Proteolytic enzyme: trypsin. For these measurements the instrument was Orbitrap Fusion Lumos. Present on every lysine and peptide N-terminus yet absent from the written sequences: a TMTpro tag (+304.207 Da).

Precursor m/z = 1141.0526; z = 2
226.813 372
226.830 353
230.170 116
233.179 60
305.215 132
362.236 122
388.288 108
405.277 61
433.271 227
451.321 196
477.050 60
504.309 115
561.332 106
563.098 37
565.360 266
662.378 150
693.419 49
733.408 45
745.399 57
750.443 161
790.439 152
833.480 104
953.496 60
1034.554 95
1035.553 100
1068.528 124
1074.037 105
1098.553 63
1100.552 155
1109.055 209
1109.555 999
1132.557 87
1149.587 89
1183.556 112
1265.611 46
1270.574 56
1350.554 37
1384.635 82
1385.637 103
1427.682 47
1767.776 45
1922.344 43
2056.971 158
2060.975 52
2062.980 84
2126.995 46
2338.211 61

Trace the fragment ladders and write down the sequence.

Neutral precursor mass: 2280.091 Da, from m/z 1141.0526 at charge 2+.

Series: y; read from: C-terminus; start: water plus a proton (19.018):
y1 451.321: +432.303 = K(+304.21)
y2 565.360: +114.039 = N
y3 693.419: +128.059 = Q
y4 750.443: +57.024 = G
y(n) 1098.553: +348.110 = an unread stretch
Beyond the last y ion, up to the whole peptide (MH+): 1182.54 = an unread stretch

b series (read from the N-terminus; start 1.007, a proton):
b1 362.236: +361.229 = G with the terminal +304.21
b2 433.271: +71.035 = A
b3 504.309: +71.038 = A
b4 561.332: +57.023 = G
b5 662.378: +101.046 = T
b6 790.439: +128.061 = Q
b7 953.496: +163.057 = Y
b8 1068.528: +115.032 = D
b9 1183.556: +115.028 = D
b10 1270.574: +87.018 = S
b11 1384.635: +114.061 = N

Joining the ladders at b 1384.635 and y 750.443: 147.03 = M(+15.99)

Matched peptide: GAAGTQYDDSNM[Oxidation]GQNK. Calculated mass: 2280.094 Da.

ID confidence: confident
Fragment ions: tag ion = 305.22 | b1 = 362.24 | a2 = 405.28 | b2 = 433.27 | y1 = 451.32 | b3 = 504.31 | b4 = 561.33 | y2 = 565.36 | b5 = 662.38 | y3 = 693.42 | y4-NH3 = 733.41 | y4 = 750.44 | b6 = 790.44 | y5-CH4SO = 833.48 | b7 = 953.50 | y7-CH4SO = 1034.55 | y7-CH4SO 13C = 1035.55 | b8 = 1068.53 | y7 = 1098.55 | p-CH4SO++ = 1109.06 | y8-CH4SO = 1149.59 | b9 = 1183.56 | b10 = 1270.57 | b11 = 1384.64 | b11 13C = 1385.64 | y10-CH4SO = 1427.68